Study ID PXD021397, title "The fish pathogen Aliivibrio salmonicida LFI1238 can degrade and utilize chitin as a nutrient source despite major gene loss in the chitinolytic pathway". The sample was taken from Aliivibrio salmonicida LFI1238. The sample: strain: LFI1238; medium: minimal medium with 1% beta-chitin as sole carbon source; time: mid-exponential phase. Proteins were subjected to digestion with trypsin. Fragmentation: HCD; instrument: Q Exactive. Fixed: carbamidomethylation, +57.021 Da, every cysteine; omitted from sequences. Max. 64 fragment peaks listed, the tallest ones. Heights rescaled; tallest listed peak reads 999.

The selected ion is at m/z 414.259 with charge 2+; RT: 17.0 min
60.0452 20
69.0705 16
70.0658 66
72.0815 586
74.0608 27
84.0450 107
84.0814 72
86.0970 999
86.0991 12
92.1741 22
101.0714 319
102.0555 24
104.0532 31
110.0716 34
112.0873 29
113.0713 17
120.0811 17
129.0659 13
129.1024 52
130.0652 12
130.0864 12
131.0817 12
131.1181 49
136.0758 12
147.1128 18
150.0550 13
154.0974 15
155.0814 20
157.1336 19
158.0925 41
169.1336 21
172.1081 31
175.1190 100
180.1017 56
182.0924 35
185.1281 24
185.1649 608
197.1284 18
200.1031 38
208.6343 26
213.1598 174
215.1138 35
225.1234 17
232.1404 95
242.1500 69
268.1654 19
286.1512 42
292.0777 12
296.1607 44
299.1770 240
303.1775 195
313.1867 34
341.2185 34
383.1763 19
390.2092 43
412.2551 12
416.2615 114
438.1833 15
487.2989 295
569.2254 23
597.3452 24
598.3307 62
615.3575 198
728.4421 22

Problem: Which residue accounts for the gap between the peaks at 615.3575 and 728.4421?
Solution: They sit 113.0846 apart, and that matches leucine or isoleucine (L/I) (residue mass 113.0841).

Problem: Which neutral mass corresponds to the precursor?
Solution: In daltons, 826.503, from (m/z − 1.00728) × 2.

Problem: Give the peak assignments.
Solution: 175.1190 (y1 +R); 232.1404 (y2 +G); 303.1775 (y3 +A); 416.2615 (y4 +I); 208.6343 (y4(2+)); 487.2989 (y5 +A); 615.3575 (y6 +Q); 728.4421 (y7 +L); 213.1598 (b2 +VL); 341.2185 (b3 +Q); 412.2551 (b4 +A); 158.0925 (y1-17); 215.1138 (y2-17); 286.1512 (y3-17); 598.3307 (y6-17); 185.1649 (a2); 129.0659 (internal AG); 157.1336 (internal AI-28); 172.1081 (internal QA-28); 185.1281 (internal AI); 200.1031 (internal QA); 242.1500 (internal LQ); 313.1867 (internal LQA); 72.0815 (imm. V); 84.0450 (imm. Q-17); 86.0970 (imm. L/I); 101.0714 (imm. Q); 112.0873 (imm. R-17)

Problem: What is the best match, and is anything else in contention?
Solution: VLQAIAGR, probability 99%